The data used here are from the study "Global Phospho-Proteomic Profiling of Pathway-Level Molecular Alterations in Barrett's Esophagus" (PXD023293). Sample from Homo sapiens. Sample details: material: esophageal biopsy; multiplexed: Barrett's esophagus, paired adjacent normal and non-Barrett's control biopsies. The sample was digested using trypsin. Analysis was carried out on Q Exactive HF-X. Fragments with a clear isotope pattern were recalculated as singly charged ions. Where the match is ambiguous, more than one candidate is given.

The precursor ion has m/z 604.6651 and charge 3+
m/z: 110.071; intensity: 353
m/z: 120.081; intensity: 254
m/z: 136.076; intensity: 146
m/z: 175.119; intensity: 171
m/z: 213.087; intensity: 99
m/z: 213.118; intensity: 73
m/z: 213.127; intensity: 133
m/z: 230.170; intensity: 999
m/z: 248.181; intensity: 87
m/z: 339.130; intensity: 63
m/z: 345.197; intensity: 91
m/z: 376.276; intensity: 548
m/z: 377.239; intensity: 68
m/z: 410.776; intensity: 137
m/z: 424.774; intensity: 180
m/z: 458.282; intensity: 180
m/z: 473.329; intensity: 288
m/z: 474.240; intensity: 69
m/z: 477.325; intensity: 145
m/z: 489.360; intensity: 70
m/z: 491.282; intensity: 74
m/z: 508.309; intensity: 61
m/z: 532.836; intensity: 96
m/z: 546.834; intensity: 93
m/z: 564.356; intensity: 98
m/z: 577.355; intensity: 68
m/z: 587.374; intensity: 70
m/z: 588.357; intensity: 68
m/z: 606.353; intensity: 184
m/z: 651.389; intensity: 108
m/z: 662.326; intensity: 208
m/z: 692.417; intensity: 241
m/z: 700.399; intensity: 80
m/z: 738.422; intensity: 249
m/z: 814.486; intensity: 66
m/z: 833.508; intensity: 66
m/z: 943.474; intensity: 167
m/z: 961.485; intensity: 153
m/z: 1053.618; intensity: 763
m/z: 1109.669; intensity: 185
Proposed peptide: [TMT6plex]-DLFPDGSISSSTK[TMT6plex]
Conf.: secure
Molecular formula: C74[13C]8H132N16[15N]2O27
Precursor error: +0.9 ppm
Intensity explained: 42%
Bond coverage: 8 of 12
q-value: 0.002
Organism: Homo sapiens
Measured neutral mass: 1810.973 Da
Peak annotations: 230.17 [whole tag]; 376.28 [y1]; 120.08 [Imm-F]; 738.42 [y5]; 458.28 [b2]; 943.47 [b7-H2O]; 961.49 [b7]; 477.33 [y2]; 651.39 [y4]; 564.36 [y3]; 345.20 [b1]; 577.36 [a3]